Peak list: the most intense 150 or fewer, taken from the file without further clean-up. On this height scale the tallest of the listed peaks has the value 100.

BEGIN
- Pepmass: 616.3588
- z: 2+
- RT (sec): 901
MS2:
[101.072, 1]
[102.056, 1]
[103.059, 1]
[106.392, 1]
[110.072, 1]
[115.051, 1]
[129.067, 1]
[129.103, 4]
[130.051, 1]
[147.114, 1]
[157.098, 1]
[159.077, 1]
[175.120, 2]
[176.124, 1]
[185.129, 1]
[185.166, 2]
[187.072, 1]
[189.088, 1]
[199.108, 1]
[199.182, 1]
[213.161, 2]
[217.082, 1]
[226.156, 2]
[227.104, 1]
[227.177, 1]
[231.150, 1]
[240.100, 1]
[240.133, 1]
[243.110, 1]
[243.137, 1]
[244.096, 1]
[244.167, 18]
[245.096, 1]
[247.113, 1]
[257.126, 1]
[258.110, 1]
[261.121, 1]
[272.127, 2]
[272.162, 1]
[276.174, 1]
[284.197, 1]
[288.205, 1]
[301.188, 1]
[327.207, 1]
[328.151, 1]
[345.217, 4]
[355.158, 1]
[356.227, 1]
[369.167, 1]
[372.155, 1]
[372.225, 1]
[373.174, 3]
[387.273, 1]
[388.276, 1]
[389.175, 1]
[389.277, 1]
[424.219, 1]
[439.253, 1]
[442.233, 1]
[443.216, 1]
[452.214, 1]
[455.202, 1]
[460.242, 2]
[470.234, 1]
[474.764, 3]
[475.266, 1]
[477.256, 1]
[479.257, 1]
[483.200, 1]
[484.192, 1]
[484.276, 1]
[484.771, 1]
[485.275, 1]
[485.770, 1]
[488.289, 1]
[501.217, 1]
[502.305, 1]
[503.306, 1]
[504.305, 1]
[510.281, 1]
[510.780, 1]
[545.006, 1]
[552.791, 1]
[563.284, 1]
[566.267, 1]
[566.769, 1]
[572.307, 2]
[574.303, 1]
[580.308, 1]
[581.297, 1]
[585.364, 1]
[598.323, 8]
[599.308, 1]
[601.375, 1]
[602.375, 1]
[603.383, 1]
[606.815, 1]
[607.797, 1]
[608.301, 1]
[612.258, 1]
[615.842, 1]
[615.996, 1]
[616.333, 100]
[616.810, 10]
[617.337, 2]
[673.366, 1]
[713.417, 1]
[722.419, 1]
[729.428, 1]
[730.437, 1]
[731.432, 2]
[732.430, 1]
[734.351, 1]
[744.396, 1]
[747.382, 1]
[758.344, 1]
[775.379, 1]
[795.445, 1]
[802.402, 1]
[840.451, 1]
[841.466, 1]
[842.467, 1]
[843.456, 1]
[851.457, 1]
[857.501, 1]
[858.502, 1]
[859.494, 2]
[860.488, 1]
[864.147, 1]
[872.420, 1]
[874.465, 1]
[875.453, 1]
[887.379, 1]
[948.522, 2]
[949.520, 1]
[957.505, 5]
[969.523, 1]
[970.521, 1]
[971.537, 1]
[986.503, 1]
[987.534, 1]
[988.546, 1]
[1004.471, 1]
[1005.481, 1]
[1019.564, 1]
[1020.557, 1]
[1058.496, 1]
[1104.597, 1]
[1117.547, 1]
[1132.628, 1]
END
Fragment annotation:
y(1)+: 147.114
y(5)+: 585.364
y(6)+: 722.419
y(7)+: 851.457
y(8)+: 948.522
y(8)++: 474.764
y(9)+: 1019.564
y(9)++: 510.281
y(10)+: 1132.628
b(2)+: 213.161
b(3)+: 284.197
b(8)+: 857.501
y(1)-H2O+: 129.103
a(2)+: 185.166
immonium E: 102.056
immonium H: 110.072
immonium E iso1: 103.059
y(8)++ iso1: 475.266
y(9)++ iso1: 510.780
y(8)+ iso1: 949.520
Putative peptide: VLAPEHPLVEK
Match probability: 0.85
Modifications: none
Formula: C57H94N14O16
Calculated mass: 1230.6972 Da
Bonds covered: 8 of 10
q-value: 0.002
Protein match: Leucine--tRNA ligase (leuS, A0A1M6FH36)
Position in protein: 310-320
Neutral mass: 1230.703 Da
Termini: one end was not made by the enzyme
Order not fixed by the main ion series: P7-L8, V9-E10

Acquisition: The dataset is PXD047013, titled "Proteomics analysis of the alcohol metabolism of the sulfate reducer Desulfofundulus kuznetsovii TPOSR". The sample was obtained from Desulfofundulus sp. TPOSR. The study asks which enzymes a newly isolated thermophilic sulfate reducer uses to oxidise methanol, since its methyl transferase operon is incomplete. Cells were grown with sulfate and methanol, ethanol or lactate as electron donor, in medium with or without cobalt and vitamin B12, and whole-cell proteomes were compared by label-free quantification. The digesting enzyme was trypsin. Tandem mass spectra were obtained on Orbitrap Exploris 480 by means of HCD fragmentation.